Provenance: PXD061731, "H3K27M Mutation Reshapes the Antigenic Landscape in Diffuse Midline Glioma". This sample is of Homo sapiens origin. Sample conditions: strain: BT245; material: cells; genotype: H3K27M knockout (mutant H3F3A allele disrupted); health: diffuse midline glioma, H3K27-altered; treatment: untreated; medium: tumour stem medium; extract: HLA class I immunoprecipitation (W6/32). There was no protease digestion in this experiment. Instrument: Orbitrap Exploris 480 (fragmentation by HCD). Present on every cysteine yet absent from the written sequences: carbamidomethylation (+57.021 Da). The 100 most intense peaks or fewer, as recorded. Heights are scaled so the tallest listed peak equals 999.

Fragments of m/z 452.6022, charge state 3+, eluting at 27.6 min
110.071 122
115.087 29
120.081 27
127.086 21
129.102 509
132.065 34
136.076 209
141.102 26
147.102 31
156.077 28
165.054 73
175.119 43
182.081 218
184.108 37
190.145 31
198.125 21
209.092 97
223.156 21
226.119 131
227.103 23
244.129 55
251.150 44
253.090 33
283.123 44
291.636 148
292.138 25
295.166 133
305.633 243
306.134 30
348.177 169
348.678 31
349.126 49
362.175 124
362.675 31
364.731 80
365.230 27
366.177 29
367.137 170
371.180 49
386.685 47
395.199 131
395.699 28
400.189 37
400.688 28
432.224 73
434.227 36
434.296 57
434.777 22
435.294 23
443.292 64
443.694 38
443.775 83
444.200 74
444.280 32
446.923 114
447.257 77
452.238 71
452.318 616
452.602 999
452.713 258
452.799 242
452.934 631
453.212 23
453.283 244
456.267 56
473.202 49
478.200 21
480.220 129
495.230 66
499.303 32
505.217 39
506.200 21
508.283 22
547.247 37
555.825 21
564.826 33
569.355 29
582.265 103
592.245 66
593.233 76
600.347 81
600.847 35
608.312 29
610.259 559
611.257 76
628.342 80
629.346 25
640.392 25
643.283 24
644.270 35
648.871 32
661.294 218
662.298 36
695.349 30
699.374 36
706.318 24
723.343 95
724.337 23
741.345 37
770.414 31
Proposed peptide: RALSAEAALARAR
Confidence in the match: highly likely
PTMs: none
Chemical formula: C56H102N22O17
Calculated mass: 1354.7793 Da
Share of listed intensity explained: 26%
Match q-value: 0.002
Protein: Protein arginine N-methyltransferase 3 (PRMT3, O60678)
Protein positions: 168-180
Neutral mass: 1354.785 Da
Residues whose order the peaks leave open: S4-A5, L9-R11
Matched peaks: 452.60 precursor+++; 452.93 precursor+++ 13C; 446.92 precursor-NH3+++; 600.35 y12++; 364.73 y7++; 628.34 b6; 447.26 precursor-NH3+++ 13C; 456.27 y4-NH3; 175.12 y1; 699.37 b7; 600.85 y12++ 13C; 564.83 y11++; 499.30 b5; 770.41 b8; 569.36 y5-NH3; 365.23 y7++ 13C; 640.39 y6-NH3; 629.35 b6 13C; 508.28 y10++; 555.83 b11++